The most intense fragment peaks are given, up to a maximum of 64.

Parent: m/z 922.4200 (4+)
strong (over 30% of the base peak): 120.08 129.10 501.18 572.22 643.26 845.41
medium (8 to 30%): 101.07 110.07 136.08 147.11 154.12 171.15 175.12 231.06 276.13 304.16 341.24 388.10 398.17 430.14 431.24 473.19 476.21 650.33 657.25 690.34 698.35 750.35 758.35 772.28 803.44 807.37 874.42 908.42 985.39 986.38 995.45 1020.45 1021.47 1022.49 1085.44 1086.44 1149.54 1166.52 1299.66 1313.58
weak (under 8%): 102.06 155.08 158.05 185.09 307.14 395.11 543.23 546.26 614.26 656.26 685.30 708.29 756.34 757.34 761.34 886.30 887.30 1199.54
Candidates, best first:
* KPGAGDTAFPGTGGFSATFDYQQAFGNSTGGFDGQAR picked at isotope +1	0.85
* something else	0.15
PTMs: none
Formula: C162H229N45O55
Calculated monoisotopic mass: 3684.6506 Da
Intensity explained: 36%
Bonds covered: 11 of 36
Protein match: RNA-binding protein 14 (RBM14, Q96PK6)
Residues: 167-203
Order not fixed by the main ion series: K1-A8, P10-A24, G26-N27, G31-F32, G34-A36
Interpreted peaks: 101.07 [imm. Q], 120.08 [imm. F], 136.08 [imm. Y], 175.12 [y1], 276.13 [int(AFG)], 398.17 [int(PGAGD)], 431.24 [y4], 546.26 [y5], 698.35 [b8], 750.35 [y7], 807.37 [y8], 845.41 [b9], 908.42 [y9], 995.45 [y10], 1166.52 [y12], 1313.58 [y13]

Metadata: Taxon: Homo sapiens. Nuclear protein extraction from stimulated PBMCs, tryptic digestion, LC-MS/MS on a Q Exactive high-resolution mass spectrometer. Sample details: material: peripheral blood mononuclear cells; treatment: inflammatory stimulation; extract: nuclear proteins; method: Q Exactive LC-MS/MS. Peptides were generated by digestion with trypsin. Fragmentation was done with HCD.